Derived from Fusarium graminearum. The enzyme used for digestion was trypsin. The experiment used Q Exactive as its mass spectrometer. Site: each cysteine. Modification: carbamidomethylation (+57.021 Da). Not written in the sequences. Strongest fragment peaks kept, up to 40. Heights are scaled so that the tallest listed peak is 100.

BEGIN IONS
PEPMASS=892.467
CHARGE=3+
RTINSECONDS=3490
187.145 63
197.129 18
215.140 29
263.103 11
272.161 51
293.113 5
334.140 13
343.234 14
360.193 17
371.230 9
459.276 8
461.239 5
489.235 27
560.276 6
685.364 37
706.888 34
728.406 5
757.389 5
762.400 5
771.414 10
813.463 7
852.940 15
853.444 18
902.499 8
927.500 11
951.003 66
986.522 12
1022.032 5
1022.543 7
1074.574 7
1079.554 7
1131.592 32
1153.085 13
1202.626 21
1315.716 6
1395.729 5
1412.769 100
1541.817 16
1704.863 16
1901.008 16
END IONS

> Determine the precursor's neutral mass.
That works out to 2674.379 Da: (m/z − 1.00728) × 3.

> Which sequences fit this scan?
TIGVFDAAPVYEPLAGFNKPEGNLR (99%)

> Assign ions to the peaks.
685.364 (y6); 813.463 (y7 +K); 927.500 (y8 +N); 1074.574 (y9 +F); 1131.592 (y10 +G); 1202.626 (y11 +A); 1315.716 (y12 +L); 1412.769 (y13 +P); 706.888 (y13 2+); 1541.817 (y14 +E); 771.414 (y14 2+); 1704.863 (y15 +Y); 852.940 (y15 2+); 1901.008 (y17 +PV); 951.003 (y17 2+); 986.522 (y18 2+ +A); 1022.032 (y19 2+ +A); 1079.554 (y20 2+ +D); 1153.085 (y21 2+ +F); 215.140 (b2 +TI); 272.161 (b3 +G); 371.230 (b4 +V); 1395.729 (y13-NH3); 762.400 (y14-H2O 2+); 197.129 (b2-H2O); 757.389 (b8-H2O); 187.145 (a2); 343.234 (a4); 263.103 (internal-FD); 293.113 (internal-YE); 334.140 (internal-FDA); 360.193 (internal-PVY); 489.235 (internal-PVYE); 853.444 (y15 2+ iso1); 1022.543 (y19 2+ iso1)